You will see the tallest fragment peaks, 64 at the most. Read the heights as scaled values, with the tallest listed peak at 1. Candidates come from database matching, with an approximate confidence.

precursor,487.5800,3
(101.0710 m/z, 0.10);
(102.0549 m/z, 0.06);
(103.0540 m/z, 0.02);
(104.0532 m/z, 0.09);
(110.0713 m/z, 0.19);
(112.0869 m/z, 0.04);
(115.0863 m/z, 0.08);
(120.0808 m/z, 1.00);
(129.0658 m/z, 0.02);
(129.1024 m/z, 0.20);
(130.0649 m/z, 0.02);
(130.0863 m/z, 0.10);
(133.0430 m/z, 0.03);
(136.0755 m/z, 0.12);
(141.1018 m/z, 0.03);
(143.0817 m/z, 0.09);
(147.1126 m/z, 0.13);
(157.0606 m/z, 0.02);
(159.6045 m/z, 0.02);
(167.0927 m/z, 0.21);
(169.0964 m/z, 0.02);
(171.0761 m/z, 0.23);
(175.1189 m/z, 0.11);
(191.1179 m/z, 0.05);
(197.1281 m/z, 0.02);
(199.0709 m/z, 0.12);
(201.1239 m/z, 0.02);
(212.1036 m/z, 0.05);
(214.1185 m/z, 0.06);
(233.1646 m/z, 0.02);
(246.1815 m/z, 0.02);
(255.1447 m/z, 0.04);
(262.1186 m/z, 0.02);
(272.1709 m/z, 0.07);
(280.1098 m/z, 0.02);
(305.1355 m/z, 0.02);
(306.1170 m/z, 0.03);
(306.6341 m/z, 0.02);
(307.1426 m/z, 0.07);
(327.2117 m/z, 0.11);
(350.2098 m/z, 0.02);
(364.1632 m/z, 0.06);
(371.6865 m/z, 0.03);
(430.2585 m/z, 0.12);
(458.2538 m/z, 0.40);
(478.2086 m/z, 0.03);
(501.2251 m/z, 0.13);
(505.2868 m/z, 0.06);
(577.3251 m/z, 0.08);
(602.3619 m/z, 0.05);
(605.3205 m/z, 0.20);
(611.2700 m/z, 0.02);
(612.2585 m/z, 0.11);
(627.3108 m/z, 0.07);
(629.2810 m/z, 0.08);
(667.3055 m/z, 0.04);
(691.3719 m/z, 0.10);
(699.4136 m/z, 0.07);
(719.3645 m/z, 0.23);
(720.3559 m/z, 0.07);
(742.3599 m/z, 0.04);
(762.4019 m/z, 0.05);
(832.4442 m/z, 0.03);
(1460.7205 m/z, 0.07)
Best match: RLGMFNIQH[Carbamidomethyl]C[Carbamidomethyl]K 0.90
Mods: carbamidomethylation on H9 and carbamidomethylation on C10
Elemental formula: C62H101N21O16S2
Calculated monoisotopic mass: 1459.7177 Da
Mass error: +0.3 ppm
Matched intensity: 64%
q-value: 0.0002
Protein's organism: Homo sapiens
Peaks accounted for:
147.1126: y1
307.1426: y2
501.2251: y3
629.2810: y4
742.3599: y5
371.6865: y5++
327.2117: b3
458.2538: b4
605.3205: b5
719.3645: b6
832.4442: b7
129.1024: y1-H2O
130.0863: y1-NH3
611.2700: y4-H2O
612.2585: y4-NH3
306.6341: y4-NH3++
430.2585: a4
577.3251: a5
691.3719: a6
1460.7205: parent
262.1186: internal FN
101.0710: imm. Q
104.0532: imm. M
110.0713: imm. H
112.0869: imm. R-NH3
120.0808: imm. F
133.0430: imm. C(cam)

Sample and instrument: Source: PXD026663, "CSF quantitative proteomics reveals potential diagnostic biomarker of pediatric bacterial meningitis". The sample analysed here came from Homo sapiens. Experimental condition: material: cerebrospinal fluid. The digestion used trypsin. The instrument was Q Exactive. Fragment m/z values are singly charged equivalents where a charge could be assigned, and as recorded otherwise.